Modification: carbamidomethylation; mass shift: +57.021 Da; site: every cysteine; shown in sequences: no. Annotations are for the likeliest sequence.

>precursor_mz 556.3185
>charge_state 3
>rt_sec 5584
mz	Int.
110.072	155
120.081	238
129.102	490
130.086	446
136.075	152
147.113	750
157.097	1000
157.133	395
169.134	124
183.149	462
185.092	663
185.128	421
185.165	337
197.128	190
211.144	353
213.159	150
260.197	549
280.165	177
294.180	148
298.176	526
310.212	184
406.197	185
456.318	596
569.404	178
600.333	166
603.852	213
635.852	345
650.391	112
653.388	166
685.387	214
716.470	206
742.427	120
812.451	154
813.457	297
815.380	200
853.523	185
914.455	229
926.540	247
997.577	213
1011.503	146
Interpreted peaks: y1 = 147.113; y2 = 260.197; y4 = 456.318; y5 = 569.404; y6 = 716.470; y7 = 853.523; y10++ = 600.333; y11++ = 635.852; y12++ = 685.387; b2 = 185.092; b3 = 298.176; y1-H2O = 129.102; y1-NH3 = 130.086; y11-CH4SO++ = 603.852; y12-CH4SO++ = 653.388; b3-H2O = 280.165; a2 = 157.097; int PV-CO = 169.134; int PL-CO = 183.149; int LV-CO = 185.165; int PV = 197.128; int PL = 211.144; int LV = 213.159; int PLV = 310.212; imm. H = 110.072; imm. F = 120.081
Proposed peptides:
1. SPLVAAM[Oxidation]QHFLPVLK | 99%
Modified residues: oxidation on M7
Calculated mass: 1665.9276 Da
Precursor error: +3.6 ppm
Bonds covered: 10 of 14
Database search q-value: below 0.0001
Source protein: Importin-7 (IPO7, O95373)
Protein positions: 168-182

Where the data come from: In terms of species, the sample is from Homo sapiens. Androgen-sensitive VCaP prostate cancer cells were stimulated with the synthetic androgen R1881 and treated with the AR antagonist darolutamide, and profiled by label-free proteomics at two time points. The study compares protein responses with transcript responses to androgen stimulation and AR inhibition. Sample details: strain: VCaP; material: prostate cancer cell line. enzyme=trypsin. The spectra come from Q Exactive Plus, and fragmentation was by HCD.